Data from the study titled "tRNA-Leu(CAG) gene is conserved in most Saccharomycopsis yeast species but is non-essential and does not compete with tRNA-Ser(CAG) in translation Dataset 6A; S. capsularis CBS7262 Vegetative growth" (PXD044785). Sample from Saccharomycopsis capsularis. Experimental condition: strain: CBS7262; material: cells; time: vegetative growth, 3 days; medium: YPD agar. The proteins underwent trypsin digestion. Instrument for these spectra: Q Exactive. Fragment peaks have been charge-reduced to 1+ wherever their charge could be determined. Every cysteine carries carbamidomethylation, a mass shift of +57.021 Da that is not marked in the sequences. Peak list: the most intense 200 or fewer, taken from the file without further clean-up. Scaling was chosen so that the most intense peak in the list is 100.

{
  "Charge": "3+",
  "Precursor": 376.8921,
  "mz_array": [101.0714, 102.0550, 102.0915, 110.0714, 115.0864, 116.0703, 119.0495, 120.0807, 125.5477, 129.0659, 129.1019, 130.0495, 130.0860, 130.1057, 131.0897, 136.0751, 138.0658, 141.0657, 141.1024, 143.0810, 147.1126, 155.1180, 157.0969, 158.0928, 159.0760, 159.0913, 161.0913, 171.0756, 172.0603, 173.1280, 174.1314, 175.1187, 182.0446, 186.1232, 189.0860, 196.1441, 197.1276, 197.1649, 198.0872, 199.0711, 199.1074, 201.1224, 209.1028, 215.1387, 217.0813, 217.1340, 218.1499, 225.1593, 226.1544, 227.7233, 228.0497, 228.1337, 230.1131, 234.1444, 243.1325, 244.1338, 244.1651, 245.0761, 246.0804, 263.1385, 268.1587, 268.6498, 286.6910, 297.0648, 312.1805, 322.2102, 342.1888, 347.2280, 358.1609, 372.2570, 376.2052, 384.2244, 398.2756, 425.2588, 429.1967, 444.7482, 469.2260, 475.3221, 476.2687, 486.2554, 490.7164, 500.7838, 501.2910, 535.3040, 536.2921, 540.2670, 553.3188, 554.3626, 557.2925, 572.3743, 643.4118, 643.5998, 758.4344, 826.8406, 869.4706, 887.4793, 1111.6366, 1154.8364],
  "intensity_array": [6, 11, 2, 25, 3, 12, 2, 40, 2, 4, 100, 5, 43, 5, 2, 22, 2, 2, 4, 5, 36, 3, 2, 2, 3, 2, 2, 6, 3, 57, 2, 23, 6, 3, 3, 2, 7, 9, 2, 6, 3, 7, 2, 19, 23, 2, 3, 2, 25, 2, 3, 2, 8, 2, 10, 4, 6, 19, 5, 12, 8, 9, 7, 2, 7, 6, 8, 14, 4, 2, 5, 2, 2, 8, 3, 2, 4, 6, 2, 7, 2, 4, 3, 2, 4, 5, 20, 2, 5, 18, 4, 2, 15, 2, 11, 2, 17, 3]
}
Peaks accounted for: 102.0550 [E immonium], 129.1019 [y1-H2O], 130.0860 [y1-NH3], 130.1057 [y1-H2O isotope], 131.0897 [y1-NH3 isotope], 147.1126 [y1], 225.1593 [b2-NH3], 286.6910 [y5^2], 322.2102 [y6^2], 347.2280 [y3], 358.1609 [internal LED], 384.2244 [internal APKS], 429.1967 [internal LEDA], 469.2260 [b4-NH3], 475.3221 [y4], 486.2554 [b4], 500.7838 [y9^2], 540.2670 [b5-NH3], 554.3626 [y5-H2O], 557.2925 [b5], 572.3743 [y5], 643.4118 [y6], 758.4344 [y7], 869.4706 [b8], 887.4793 [y8]
Peptide matches: {"KLEDAPKSIK": "very strong"}
Molecular formula: C50H89N13O16 | Calculated monoisotopic mass: 1127.6550 Da | Precursor error: -0.5 ppm | Matched intensity: 37% | Bond coverage: 9 of 9 | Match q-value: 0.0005 | Neutral mass: 1127.654 Da